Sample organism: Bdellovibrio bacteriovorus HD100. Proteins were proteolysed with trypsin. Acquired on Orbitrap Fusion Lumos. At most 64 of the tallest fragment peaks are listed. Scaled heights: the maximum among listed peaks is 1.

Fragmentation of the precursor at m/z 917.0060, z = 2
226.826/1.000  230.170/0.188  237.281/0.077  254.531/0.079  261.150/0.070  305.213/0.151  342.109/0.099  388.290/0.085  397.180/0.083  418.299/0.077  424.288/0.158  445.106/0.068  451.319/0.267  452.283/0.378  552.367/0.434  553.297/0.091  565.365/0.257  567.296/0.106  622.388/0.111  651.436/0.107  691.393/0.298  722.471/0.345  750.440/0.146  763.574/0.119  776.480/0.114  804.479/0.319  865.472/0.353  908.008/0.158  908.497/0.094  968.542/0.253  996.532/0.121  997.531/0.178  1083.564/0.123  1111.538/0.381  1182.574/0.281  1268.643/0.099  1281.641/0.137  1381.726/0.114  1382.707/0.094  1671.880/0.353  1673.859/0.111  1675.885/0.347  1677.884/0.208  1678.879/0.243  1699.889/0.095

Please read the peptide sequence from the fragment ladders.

At charge 2+, a precursor m/z of 917.0060 gives a neutral mass of 1831.997 Da.

The y-ion series, read from the C-terminus, with a start of 19.018 (water plus a proton):
y1 451.319: +432.301 = K(+304.21)
y2 552.367: +101.048 = T
y3 651.436: +99.069 = V
y4 722.471: +71.035 = A
y6 968.542: +246.071 = a gap (could be D + M, in either order)
y7 1083.564: +115.022 = D
y9 1268.643: +185.079 = a gap (could be A + N, or G + Q, in either order)
y10 1381.726: +113.083 = L/I
Delta (MH+ - last y): 451.28 = F with the terminal +304.21

Reading the b ions from the N-terminus, with a proton (1.007) as the start:
b1 452.283: +451.276 = F with the terminal +304.21
b2 565.365: +113.082 = L/I
b3 622.388: +57.023 = G
b4 750.440: +128.052 = Q
b5 865.472: +115.032 = D
b7 1111.538: +246.066 = a gap (could be D + M, in either order)
b8 1182.574: +71.036 = A
b9 1281.641: +99.067 = V
Last b ion to MH+ minus water: 533.35 = a gap (could be K(+304.21) + T, in either order)

What the steps support is [TMTpro]-FLGQD{246.066}AVTK[TMTpro]; they leave the rest open. L is written for L/I.

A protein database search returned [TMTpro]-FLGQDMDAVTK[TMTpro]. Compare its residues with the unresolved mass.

246.066 = MD (calculated 246.067)
Total: 1832.000 Da calculated, 1831.997 Da from the precursor.

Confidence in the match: high, 99%
Fragment annotation: {"305.213": "cleaved tag", "424.288": "a(1)", "451.319": "y(1)", "452.283": "b(1)", "552.367": "y(2)", "565.365": "b(2)", "622.388": "b(3)", "651.436": "y(3)", "722.471": "y(4)", "750.440": "b(4)", "865.472": "b(5)", "908.008": "precursor-H2O 2+", "908.497": "precursor-NH3 2+", "968.542": "y(6)", "1083.564": "y(7)", "1111.538": "b(7)", "1182.574": "b(8)", "1268.643": "y(9)", "1281.641": "b(9)", "1381.726": "y(10)"}